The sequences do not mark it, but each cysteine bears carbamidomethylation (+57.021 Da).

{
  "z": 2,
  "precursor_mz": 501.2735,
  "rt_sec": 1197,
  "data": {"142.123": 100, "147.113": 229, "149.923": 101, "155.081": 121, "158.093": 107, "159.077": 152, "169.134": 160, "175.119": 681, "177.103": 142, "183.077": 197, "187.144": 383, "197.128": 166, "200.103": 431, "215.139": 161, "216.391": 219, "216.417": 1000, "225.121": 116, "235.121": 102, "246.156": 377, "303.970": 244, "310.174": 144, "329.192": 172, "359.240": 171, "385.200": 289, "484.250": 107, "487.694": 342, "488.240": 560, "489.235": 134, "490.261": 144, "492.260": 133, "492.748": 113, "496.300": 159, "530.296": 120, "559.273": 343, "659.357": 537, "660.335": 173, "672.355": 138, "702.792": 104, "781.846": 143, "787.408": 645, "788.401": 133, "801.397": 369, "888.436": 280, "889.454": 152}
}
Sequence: LTQEQNIR, confident, 98%
PTMs: none | Explained intensity: 32% | Bond coverage: 5 of 7 | Protein: Ewing's tumor-associated antigen 1 homolog (ETAA1, Q08DI1) | Residues: 624-631 | Taxon: Bos taurus | Residues the ladder does not order: Q5-I7
Peak assignments: 175.119 -> y(1), 787.408 -> y(6), 659.357 -> y(5), 187.144 -> a(2), 385.200 -> y(6)-H2O²⁺, 888.436 -> y(7), 197.128 -> b(2)-H2O, 215.139 -> b(2), 492.260 -> precursor-H2O²⁺, 530.296 -> y(4), 158.093 -> y(1)-NH3

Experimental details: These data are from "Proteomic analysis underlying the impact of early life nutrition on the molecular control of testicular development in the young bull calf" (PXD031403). The sample derives from Bos taurus. The sample: material: testes parenchyma. Proteolysis: trypsin. The peptide ions were fragmented by HCD; the mass spectrometer was Q Exactive.